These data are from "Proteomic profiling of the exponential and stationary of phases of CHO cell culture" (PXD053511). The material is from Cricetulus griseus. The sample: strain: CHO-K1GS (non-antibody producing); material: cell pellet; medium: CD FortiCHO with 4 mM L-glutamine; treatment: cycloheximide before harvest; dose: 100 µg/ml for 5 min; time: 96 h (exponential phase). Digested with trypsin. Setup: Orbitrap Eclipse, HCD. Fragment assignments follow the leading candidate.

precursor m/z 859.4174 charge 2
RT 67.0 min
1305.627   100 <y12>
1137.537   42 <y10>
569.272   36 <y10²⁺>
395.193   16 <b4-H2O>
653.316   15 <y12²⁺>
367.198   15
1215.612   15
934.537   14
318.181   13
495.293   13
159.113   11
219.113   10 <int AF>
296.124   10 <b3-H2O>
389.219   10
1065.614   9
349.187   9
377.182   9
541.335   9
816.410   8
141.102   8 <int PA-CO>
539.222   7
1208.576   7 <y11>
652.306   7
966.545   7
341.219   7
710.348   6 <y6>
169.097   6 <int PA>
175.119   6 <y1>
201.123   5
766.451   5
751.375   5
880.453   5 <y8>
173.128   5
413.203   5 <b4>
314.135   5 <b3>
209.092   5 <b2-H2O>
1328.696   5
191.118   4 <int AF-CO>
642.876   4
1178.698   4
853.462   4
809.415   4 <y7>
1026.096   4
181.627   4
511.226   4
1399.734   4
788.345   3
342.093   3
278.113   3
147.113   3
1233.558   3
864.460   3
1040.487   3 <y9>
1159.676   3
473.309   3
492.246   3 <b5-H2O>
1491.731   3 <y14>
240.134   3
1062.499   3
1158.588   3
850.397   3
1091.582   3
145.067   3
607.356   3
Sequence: EPSVPAPC(cam)AVSTAFER, 0.99
Molecular formula: C74H116N20O25S; Precursor error: +3.6 ppm; Backbone bonds with an ion: 10 of 15; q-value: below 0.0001; Observed mass: 1716.820 Da; Order taken from the database: E1-P2, S11-E15